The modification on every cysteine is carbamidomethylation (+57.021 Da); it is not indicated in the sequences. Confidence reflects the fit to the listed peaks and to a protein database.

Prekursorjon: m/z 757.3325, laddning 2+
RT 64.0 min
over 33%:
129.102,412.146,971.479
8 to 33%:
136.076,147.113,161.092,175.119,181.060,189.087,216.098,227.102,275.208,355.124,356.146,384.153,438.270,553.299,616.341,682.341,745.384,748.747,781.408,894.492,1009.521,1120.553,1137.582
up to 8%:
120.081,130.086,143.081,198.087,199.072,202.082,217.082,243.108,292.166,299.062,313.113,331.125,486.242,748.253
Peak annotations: 175.119 is y1 +R, 616.341 is y6, 745.384 is y7 +E, 971.479 is y9 +PE, 486.242 is y9^2, 355.124 is b3 +[Gln->pyro-Glu]-QEN, 412.146 is b4 +G, 384.153 is a4, 227.102 is int PE, 356.146 is int PEE
Candidate: [Gln->pyro-Glu]-QENGMPEEPATTAR 90%
Modified residues: cyclisation to pyroglutamate on the N-terminus | Chemical formula: C61H96N18O25S | Error: -0.7 ppm | Matched intensity: 45% | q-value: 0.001 | Neutral mass: 1512.650 Da | Residues whose order the peaks leave open: Q1-N3, P6-E7, P9-A13

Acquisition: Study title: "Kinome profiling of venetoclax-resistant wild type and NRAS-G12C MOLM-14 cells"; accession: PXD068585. Derived from Homo sapiens. Sample conditions: strain: MOLM-14; material: cells; genotype: NRAS G12C; extract: multiplexed kinase inhibitor bead enrichment. The peptides come from proteins digested with trypsin. Fragmentation by HCD; spectra measured on Q Exactive HF.